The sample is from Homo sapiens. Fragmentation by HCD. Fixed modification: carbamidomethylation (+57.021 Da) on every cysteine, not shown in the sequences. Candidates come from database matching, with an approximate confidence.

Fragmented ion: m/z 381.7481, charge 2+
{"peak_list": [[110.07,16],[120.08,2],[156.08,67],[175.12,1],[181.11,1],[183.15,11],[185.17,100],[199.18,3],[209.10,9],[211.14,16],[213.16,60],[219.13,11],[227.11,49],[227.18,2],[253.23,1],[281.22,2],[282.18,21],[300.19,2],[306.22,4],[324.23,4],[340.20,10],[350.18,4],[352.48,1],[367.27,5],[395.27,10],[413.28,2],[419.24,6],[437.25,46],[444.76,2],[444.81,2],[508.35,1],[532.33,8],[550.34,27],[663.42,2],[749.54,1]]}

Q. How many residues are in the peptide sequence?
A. The peptide has 7 residues.

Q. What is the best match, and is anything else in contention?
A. VLLPLAH
Match probability: 95%
Competing matches: -

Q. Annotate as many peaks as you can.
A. 185.17 [a2] | 156.08 [y1] | 213.16 [b2] | 227.11 [y2] | 437.25 [y4] | 550.34 [y5] | 282.18 [int. PLA] | 211.14 [int. LP] | 110.07 [imm H] | 183.15 [int. LP-CO] | 219.13 [y4++] | 340.20 [y3] | 395.27 [int. LPLA] | 209.10 [y2-H2O] | 419.24 [y4-H2O] | 324.23 [int. LLP] | 199.18 [int. LL-CO] | 663.42 [y6] | 227.18 [int. LL]

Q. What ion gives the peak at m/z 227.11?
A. For m/z 227.11, the assignment is y2: the last 2 residues (AH), charge 1+.

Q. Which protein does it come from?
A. AP-5 complex subunit zeta-1 (AP5Z1, O43299), residues 366 to 372 (other genes whose proteins hold it: 1).

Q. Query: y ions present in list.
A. y1, y2, y3, y4, y5 and y6.